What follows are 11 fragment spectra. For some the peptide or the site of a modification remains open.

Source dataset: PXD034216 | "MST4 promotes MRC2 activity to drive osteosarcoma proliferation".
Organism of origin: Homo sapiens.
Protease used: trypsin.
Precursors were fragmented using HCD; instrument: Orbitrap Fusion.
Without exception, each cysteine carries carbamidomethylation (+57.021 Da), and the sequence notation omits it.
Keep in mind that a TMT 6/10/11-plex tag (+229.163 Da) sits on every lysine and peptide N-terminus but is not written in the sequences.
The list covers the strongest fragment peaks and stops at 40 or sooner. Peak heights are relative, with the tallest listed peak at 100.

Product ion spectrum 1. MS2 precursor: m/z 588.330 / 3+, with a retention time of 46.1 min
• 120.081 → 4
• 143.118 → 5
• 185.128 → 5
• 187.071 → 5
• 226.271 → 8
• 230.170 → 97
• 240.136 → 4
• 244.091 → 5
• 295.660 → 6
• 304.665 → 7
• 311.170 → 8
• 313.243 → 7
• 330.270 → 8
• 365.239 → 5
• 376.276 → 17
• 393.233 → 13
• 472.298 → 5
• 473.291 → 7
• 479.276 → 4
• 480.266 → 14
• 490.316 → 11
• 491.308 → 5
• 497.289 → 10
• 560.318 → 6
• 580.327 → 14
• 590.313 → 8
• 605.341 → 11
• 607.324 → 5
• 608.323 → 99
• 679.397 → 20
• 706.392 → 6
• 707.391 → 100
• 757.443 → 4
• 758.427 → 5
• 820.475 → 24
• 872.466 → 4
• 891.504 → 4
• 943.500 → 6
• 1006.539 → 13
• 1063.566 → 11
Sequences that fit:
1) YSQVLAN[Ammonia-loss]GLDNK (prob. 55%)
2) something unlisted (prob. 45%)
Precursor neutral mass: 1761.968 Da
Ions assigned:
185.13 → internal LA
230.17 → whole tag
365.24 → a(1)
376.28 → y(1)
393.23 → b(1)
473.29 → y(2)-NH3
480.27 → b(2)
490.32 → y(2)
580.33 → a(3)
590.31 → b(3)-H2O
605.34 → y(3)
608.32 → b(3)
679.40 → a(4)
707.39 → b(4)
757.44 → y(5)-H2O
758.43 → y(5)-NH3
820.48 → b(5)
872.47 → y(6)
891.50 → b(6)
943.50 → y(7)

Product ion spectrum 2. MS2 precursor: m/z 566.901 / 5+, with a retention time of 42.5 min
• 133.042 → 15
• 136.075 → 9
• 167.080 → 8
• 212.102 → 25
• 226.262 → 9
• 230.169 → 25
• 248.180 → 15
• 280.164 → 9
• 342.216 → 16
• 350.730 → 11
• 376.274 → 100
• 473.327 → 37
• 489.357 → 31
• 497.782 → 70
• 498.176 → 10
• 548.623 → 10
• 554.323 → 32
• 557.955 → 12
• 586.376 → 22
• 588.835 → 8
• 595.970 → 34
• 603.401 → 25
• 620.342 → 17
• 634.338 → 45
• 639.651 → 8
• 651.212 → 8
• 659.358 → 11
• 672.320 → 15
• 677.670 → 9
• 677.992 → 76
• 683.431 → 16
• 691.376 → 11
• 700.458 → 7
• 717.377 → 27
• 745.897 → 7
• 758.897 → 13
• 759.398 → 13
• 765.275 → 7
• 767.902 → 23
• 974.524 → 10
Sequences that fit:
1) KYEDICPS[Dehydrated]THNMDVPNIK (prob. 75%)
2) KYEDICPST[Dehydrated]HNMDVPNIK (prob. 15%)
3) something unlisted (prob. 10%)
Too few site-determining ions to place the modification firmly.
Precursor neutral mass: 2829.469 Da
Ions assigned (first sequence):
133.04 → C(cam) immonium
136.08 → Y immonium
167.08 → internal PS[Dehydrated]
212.10 → internal PN
230.17 → whole tag
342.22 → y(4)-NH3^2+
350.73 → y(4)^2+
376.27 → y(1)
489.36 → y(2)
497.78 → b(4)^2+
498.18 → internal HNMD
554.32 → b(5)^2+
557.96 → b(10)^3+
586.38 → y(3)-NH3
595.97 → b(11)^3+
603.40 → y(3)
634.34 → b(6)^2+
639.65 → b(12)^3+
677.99 → b(13)^3+
683.43 → y(4)-NH3
700.46 → y(4)
717.38 → b(8)^2+
758.90 → b(9)-H2O^2+
759.40 → b(9)-H2O^2+ 13C
767.90 → b(9)^2+

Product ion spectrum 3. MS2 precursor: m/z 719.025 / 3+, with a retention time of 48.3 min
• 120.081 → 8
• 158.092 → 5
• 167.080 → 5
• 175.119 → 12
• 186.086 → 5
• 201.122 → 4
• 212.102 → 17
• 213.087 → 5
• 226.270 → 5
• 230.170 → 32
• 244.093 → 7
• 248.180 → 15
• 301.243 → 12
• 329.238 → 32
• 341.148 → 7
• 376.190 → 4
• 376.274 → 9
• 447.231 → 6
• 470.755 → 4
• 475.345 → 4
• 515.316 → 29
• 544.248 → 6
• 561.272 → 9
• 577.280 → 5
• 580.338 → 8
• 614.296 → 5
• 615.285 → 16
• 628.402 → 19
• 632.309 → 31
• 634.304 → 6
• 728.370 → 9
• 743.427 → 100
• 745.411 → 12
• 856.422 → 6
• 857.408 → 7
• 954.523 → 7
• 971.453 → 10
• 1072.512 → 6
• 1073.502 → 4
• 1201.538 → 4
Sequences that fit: no reliable match
Precursor neutral mass: 2154.053 Da

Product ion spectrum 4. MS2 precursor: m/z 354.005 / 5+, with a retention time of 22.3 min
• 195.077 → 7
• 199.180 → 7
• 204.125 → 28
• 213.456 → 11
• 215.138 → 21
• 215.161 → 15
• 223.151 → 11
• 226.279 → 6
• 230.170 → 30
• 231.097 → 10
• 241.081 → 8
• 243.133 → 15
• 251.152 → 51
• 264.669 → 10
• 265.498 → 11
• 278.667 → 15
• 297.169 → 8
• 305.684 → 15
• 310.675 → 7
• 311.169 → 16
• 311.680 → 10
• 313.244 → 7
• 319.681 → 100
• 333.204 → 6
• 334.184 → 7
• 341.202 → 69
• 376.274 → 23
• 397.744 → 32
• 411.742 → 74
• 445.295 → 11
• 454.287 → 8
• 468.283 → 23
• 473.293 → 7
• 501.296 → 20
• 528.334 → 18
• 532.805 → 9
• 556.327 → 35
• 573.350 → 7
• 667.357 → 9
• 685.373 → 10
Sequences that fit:
1) RDHALLEEQS[Dehydrated]K (prob. 90%)
Modifications: dehydration on S10 | Precursor neutral mass: 1764.989 Da
Ions assigned:
213.46 → b(3)^3+
215.14 → internal LE-CO
223.15 → y(2)^2+
230.17 → whole tag
243.13 → internal LE
251.15 → b(2)^2+
278.67 → y(3)-NH3^2+
310.68 → b(3)-H2O^2+
311.17 → b(3)-NH3^2+
319.68 → b(3)^2+
376.27 → y(1)
411.74 → b(5)^2+
445.30 → y(2)
468.28 → b(6)^2+
501.30 → b(2)
532.81 → b(7)^2+
556.33 → y(3)-NH3
573.35 → y(3)
685.37 → y(4)-NH3

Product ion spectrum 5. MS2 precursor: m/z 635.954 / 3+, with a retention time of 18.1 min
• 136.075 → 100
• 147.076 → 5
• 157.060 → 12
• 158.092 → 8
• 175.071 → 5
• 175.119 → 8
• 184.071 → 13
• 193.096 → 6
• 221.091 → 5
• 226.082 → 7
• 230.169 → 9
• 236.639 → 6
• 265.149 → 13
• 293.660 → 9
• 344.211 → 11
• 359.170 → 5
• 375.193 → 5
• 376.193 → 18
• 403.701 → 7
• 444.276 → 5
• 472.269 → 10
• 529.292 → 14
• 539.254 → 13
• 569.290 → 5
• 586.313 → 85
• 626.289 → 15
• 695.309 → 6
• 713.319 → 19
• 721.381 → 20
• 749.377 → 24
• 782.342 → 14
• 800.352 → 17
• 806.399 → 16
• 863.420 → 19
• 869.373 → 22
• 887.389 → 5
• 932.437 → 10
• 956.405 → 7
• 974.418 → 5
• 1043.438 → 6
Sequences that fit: unidentified
Precursor neutral mass: 1904.840 Da

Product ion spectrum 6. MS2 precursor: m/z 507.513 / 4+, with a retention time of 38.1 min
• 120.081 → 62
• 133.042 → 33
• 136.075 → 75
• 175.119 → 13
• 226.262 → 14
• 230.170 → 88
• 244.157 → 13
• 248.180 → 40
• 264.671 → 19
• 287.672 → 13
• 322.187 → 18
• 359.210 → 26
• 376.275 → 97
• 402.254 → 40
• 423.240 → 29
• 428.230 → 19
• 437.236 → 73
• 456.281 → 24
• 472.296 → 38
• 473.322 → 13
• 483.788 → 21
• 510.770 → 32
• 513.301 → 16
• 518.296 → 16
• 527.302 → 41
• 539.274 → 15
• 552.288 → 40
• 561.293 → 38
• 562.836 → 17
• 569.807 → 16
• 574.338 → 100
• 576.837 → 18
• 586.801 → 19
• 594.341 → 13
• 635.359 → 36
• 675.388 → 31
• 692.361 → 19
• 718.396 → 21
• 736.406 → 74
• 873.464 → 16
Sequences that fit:
1) EIYTHFTCATDT[Dehydrated]K (prob. 60%)
2) EIYTHFTCATD[Dehydrated]TK (prob. 25%)
Too few site-determining ions to place the modification firmly.
Precursor neutral mass: 2026.023 Da
Ions assigned (first sequence):
120.08 → F immonium
133.04 → C(cam) immonium
136.08 → Y immonium
230.17 → whole tag
287.67 → y(3)^2+
359.21 → b(1)
376.28 → y(1)
428.23 → b(5)-H2O^2+
437.24 → b(5)^2+
472.30 → b(2)
510.77 → b(6)^2+
552.29 → b(7)-H2O^2+
561.29 → b(7)^2+
574.34 → y(3)
635.36 → b(3)
675.39 → y(4)
718.40 → b(4)-H2O
736.41 → b(4)
873.46 → b(5)

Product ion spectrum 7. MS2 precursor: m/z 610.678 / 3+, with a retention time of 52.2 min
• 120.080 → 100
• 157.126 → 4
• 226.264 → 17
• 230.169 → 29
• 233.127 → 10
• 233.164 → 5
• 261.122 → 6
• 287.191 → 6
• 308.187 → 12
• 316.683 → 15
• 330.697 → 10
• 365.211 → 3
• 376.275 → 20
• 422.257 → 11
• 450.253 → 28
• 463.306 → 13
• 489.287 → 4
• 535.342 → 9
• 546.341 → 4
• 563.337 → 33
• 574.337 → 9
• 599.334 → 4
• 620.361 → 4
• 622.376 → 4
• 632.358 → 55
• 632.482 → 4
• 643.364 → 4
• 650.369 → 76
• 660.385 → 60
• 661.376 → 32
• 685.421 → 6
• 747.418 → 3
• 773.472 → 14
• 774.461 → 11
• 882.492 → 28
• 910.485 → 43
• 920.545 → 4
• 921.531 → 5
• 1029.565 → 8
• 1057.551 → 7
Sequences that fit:
1) GYISPYFINT[Dehydrated]SK (prob. 90%)
Modifications: dehydration on T10 | Precursor neutral mass: 1829.012 Da
Ions assigned:
120.08 → F immonium
230.17 → whole tag
233.13 → internal PY-CO
261.12 → internal PY
287.19 → b(1)
330.70 → y(4)^2+
376.28 → y(1)
422.26 → a(2)
450.25 → b(2)
463.31 → y(2)
535.34 → a(3)
546.34 → y(3)
563.34 → b(3)
622.38 → a(4)
632.36 → b(4)-H2O
643.36 → y(4)-NH3
650.37 → b(4)
660.39 → y(4)
747.42 → b(5)
773.47 → y(5)
882.49 → a(6)
910.49 → b(6)
920.55 → y(6)
1057.55 → b(7)

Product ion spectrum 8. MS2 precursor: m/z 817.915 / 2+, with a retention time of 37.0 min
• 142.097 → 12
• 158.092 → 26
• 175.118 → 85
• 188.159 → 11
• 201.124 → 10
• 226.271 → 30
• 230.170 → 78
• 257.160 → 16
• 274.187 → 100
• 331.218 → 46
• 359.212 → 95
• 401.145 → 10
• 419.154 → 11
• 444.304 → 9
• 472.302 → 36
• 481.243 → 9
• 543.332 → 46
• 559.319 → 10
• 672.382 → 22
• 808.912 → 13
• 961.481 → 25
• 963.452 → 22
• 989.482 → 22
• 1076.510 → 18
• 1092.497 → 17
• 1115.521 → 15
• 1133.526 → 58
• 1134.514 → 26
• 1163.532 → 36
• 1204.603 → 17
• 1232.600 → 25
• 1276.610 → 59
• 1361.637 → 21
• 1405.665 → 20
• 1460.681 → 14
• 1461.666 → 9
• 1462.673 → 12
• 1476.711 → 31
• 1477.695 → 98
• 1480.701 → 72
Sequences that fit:
1) ELAED[Dehydrated]GYSGVEVR (prob. 65%)
2) ELAEDGYS[Dehydrated]GVEVR (prob. 20%)
3) something unlisted (prob. 15%)
Too few site-determining ions to place the modification firmly.
Precursor neutral mass: 1633.815 Da
Ions assigned (first sequence):
158.09 → y(1)-NH3
175.12 → y(1)
230.17 → whole tag
257.16 → y(2)-NH3
274.19 → y(2)
331.22 → a(1)
359.21 → b(1)
444.30 → a(2)
472.30 → b(2)
543.33 → b(3)
559.32 → y(5)
672.38 → b(4)
808.91 → prec-H2O^2+
961.48 → a(7)
963.45 → y(9)
989.48 → b(7)
1076.51 → b(8)
1092.50 → y(10)
1115.52 → b(9)-H2O
1133.53 → b(9)
1163.53 → y(11)
1204.60 → a(10)
1232.60 → b(10)
1276.61 → y(12)
1361.64 → b(11)

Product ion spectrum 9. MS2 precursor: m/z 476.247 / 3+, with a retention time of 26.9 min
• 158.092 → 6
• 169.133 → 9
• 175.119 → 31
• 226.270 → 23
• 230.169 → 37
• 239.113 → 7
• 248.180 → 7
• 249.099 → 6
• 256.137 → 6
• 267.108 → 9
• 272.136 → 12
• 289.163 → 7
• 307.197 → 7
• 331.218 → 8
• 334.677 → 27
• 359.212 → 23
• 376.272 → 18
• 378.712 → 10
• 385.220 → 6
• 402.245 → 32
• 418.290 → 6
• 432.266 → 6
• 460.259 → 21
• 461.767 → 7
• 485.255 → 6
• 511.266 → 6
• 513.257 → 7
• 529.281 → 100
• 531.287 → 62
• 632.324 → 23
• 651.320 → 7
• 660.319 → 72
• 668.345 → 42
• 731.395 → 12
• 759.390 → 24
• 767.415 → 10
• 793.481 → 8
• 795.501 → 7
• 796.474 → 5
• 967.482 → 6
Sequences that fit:
1) ETS[Dehydrated]MVHELNR (prob. 85%)
2) something unlisted (prob. 15%)
Modifications: dehydration on S3 | Precursor neutral mass: 1425.719 Da
Ions assigned:
158.09 → y(1)-NH3
175.12 → y(1)
230.17 → whole tag
239.11 → internal HE-CO
249.10 → internal HE-H2O
267.11 → internal HE
272.14 → y(2)-NH3
289.16 → y(2)
331.22 → a(1)
334.68 → y(5)^2+
359.21 → b(1)
385.22 → y(3)-NH3
402.25 → y(3)
432.27 → a(2)
460.26 → b(2)
511.27 → b(3)-H2O
529.28 → b(3)
531.29 → y(4)
632.32 → a(4)
651.32 → y(5)-NH3
660.32 → b(4)
668.35 → y(5)
731.40 → a(5)
759.39 → b(5)
767.42 → y(6)
967.48 → y(8)

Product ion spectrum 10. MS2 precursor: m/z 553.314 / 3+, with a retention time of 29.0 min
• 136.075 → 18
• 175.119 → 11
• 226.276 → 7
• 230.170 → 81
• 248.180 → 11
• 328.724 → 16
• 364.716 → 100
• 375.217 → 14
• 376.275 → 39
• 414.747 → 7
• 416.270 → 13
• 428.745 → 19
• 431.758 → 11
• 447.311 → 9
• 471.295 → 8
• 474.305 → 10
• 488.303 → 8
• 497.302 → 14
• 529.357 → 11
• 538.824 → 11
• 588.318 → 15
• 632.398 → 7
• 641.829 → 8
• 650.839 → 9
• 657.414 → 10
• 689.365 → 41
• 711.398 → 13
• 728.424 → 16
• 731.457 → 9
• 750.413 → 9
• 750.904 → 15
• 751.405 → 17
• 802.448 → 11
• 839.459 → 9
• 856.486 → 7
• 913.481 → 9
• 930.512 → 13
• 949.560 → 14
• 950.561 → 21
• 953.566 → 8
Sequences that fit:
1) RQVDQLTN[Ammonia-loss]DK (prob. 75%)
2) something unlisted (prob. 25%)
Precursor neutral mass: 1656.920 Da
Ions assigned:
230.17 → whole tag
364.72 → b(4)^2+
376.28 → y(1)
428.75 → b(5)^2+
497.30 → b(2)-NH3
588.32 → y(3)
641.83 → b(9)^2+
689.37 → y(4)
711.40 → b(4)-NH3
728.42 → b(4)
802.45 → y(5)
839.46 → b(5)-NH3
856.49 → b(5)
913.48 → y(6)-NH3
930.51 → y(6)

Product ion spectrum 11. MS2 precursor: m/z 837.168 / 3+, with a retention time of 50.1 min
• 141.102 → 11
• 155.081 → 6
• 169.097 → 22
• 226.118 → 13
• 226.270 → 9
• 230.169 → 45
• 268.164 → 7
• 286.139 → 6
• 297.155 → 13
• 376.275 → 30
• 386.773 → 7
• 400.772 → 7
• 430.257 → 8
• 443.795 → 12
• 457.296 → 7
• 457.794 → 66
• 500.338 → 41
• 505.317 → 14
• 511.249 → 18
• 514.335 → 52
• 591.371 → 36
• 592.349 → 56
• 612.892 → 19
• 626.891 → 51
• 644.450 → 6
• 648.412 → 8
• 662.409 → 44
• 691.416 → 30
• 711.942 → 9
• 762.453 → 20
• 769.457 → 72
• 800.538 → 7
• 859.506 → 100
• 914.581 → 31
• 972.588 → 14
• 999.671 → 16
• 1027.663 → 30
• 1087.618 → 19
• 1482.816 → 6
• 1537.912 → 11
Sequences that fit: unknown
Precursor neutral mass: 2508.482 Da